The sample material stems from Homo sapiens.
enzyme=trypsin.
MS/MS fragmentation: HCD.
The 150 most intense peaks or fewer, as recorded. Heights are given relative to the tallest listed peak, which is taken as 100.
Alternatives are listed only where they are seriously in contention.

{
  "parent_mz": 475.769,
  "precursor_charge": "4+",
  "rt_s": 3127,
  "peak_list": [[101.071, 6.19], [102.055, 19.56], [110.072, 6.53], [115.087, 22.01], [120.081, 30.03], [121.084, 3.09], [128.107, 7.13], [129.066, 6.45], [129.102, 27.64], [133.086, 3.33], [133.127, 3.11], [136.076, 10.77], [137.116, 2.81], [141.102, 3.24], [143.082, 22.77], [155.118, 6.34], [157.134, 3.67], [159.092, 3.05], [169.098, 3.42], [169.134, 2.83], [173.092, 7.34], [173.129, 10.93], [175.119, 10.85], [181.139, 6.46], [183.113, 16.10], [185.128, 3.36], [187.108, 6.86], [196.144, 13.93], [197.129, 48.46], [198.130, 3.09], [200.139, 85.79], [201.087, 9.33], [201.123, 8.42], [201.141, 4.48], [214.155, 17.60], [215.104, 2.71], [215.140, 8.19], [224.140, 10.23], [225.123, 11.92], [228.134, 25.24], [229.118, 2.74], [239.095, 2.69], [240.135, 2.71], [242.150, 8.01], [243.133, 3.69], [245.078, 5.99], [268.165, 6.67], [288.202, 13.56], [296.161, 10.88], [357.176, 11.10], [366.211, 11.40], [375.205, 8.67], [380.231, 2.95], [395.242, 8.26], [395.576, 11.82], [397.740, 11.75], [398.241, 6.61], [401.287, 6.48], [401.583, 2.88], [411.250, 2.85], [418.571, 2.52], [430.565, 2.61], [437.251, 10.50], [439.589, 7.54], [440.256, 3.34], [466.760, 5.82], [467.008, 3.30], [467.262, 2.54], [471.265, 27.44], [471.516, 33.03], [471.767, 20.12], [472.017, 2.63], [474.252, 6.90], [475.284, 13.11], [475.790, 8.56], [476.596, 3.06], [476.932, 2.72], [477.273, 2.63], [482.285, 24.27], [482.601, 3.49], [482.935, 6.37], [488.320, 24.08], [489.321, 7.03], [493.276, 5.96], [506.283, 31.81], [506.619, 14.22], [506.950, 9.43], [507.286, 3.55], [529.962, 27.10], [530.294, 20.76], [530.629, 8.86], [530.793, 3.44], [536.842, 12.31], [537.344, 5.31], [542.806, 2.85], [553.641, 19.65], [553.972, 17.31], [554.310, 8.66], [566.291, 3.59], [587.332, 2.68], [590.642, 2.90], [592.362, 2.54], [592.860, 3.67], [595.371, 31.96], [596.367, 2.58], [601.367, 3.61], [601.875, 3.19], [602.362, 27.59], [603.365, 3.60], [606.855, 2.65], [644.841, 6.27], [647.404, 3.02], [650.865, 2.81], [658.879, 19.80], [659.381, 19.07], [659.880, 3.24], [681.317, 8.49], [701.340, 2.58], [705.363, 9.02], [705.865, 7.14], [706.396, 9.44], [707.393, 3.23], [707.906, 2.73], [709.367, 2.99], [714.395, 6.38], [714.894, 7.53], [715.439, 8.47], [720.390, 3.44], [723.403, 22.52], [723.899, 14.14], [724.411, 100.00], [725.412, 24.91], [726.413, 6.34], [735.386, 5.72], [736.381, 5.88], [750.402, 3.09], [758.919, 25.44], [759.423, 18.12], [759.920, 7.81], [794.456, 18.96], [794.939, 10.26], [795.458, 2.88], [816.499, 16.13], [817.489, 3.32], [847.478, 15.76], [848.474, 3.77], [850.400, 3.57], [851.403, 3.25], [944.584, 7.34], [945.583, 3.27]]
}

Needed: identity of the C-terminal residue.
Arginine, i.e. R.

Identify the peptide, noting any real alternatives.
QLAAAEDEKKTLNSLLR, probability 99%

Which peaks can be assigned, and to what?
175.119,y1
288.202,y2
401.287,y3
488.320,y4
602.362,y5
715.439,y6
816.499,y7
944.584,y8
536.842,y9^2
601.367,y10^2
658.879,y11^2
439.589,y11^3
723.403,y12^2
482.601,y12^3
758.919,y13^2
506.283,y13^3
529.962,y14^3
553.641,y15^3
242.150,b2
592.362,y10-H2O^2
592.860,y10-NH3^2
714.395,y12-H2O^2
714.894,y12-NH3^2
224.140,b2-H2O
225.123,b2-NH3
296.161,b3-NH3
366.211,b4-H2O
437.251,b5-H2O
566.291,b6-H2O
681.317,b7-H2O
101.071,a1
214.155,a2
471.265,precursor-H2O^4
471.516,precursor-NH3^4
102.055,E immonium
471.767,precursor-NH3^4 iso1
472.017,precursor-NH3^4 iso2
489.321,y4 iso1
506.619,y13^3 iso1
506.950,y13^3 iso2
507.286,y13^3 iso3
530.294,y14^3 iso1
530.629,y14^3 iso2
537.344,y9^2 iso1
553.972,y15^3 iso1
554.310,y15^3 iso2
603.365,y5 iso1
659.381,y11^2 iso1
659.880,y11^2 iso2
723.899,y12^2 iso1
759.423,y13^2 iso1
759.920,y13^2 iso2
945.583,y8 iso1

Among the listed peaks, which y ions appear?
y1, y2, y3, y4, y5, y6, y7, y8, y9, y10, y11, y12, y13, y14 and y15.

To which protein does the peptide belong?
Protein bicaudal D homolog 2 (BICD2, Q8TD16), residues 767 to 783.